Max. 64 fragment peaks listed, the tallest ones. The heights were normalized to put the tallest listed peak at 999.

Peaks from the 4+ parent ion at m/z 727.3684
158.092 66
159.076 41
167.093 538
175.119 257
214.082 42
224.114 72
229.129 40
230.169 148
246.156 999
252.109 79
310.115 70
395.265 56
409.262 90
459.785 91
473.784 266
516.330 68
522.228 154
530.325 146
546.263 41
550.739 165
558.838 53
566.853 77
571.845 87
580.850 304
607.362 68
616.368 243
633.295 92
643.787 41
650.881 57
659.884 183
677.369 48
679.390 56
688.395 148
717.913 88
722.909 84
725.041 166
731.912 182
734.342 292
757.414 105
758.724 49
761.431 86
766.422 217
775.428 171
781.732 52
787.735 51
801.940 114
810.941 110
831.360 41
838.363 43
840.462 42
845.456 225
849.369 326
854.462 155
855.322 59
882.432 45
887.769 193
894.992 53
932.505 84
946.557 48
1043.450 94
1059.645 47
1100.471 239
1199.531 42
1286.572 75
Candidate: [TMT6plex]-TK[TMT6plex]EELTASGSSASVGH[Carbamidomethyl]DTSANDAR (0.90)
Mods: a TMT 6/10/11-plex tag on the N-terminus, a TMT 6/10/11-plex tag on K2 and carbamidomethylation on H16 | Precursor mass error: +0.9 ppm | Bonds covered: 19 of 23 | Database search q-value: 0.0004 | Source protein: Tubulin alpha-4 chain (alphaTub67C, P06606) | Protein's organism: Drosophila melanogaster | Order not shown by the fragments: T1-E3, A20-D22
Peaks accounted for: 175.12 = y1 | 246.16 = y2 | 546.26 = y5 | 633.30 = y6 | 734.34 = y7 | 849.37 = y8 | 1043.45 = y9 | 522.23 = y9++ | 1100.47 = y10 | 550.74 = y10++ | 1199.53 = y11 | 1286.57 = y12 | 643.79 = y12++ | 838.36 = y17++ | 409.26 = b3++ | 946.56 = b4 | 473.78 = b4++ | 1059.65 = b5 | 530.33 = b5++ | 580.85 = b6++ | 616.37 = b7++ | 659.88 = b8++ | 688.40 = b9++ | 731.91 = b10++ | 775.43 = b11++ | 810.94 = b12++ | 854.46 = b13++ | 932.51 = b15++ | 725.04 = b17+++ | 758.72 = b18+++ | 787.74 = b19+++ | 887.77 = b22+++ | 158.09 = y1-NH3 | 229.13 = y2-NH3 | 831.36 = y8-H2O | 571.85 = b6-H2O++ | 607.36 = b7-H2O++ | 650.88 = b8-H2O++ | 679.39 = b9-H2O++ | 722.91 = b10-H2O++ | 766.42 = b11-H2O++ | 801.94 = b12-H2O++ | 845.46 = b13-H2O++ | 894.99 = b14-H2O++ | 159.08 = AS internal | 224.11 = GH[Carbamidomethyl]-CO internal | 252.11 = GH[Carbamidomethyl] internal | 310.12 = H[Carbamidomethyl]D internal | 230.17 = intact tag

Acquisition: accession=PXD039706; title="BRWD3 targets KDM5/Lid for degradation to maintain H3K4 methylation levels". The sample was taken from Drosophila melanogaster. Peptides were produced with trypsin as the protease. The spectra come from Orbitrap Fusion, and fragmentation was by HCD.